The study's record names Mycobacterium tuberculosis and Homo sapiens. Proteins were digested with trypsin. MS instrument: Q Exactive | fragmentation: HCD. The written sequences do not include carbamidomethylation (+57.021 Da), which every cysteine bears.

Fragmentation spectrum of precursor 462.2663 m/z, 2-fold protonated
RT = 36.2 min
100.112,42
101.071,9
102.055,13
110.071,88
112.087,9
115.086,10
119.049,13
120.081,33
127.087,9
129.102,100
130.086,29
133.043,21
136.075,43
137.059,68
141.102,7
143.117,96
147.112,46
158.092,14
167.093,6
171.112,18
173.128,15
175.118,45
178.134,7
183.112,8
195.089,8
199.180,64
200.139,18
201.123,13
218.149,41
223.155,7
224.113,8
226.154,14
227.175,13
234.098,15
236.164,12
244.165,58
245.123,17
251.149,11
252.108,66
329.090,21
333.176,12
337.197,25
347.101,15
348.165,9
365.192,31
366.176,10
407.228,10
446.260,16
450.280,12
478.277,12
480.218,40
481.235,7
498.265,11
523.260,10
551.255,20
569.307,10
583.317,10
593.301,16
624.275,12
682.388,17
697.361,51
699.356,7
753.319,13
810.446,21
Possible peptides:
1) ILGGHLDAK: 0.99
Precursor mass error: -6.0 ppm; Explained intensity: 43%; Bonds covered: 7 of 8
Identified fragments:
147.11	y1
218.15	y2
333.18	y3
446.26	y4
583.32	y5
697.36	y7
810.45	y8
227.18	b2
478.28	b5
129.10	y1-H2O
130.09	y1-NH3
200.14	y2-H2O
201.12	y2-NH3
199.18	a2
450.28	a5
252.11	int GGH
365.19	int LGGH
366.18	int HLD
110.07	imm(H)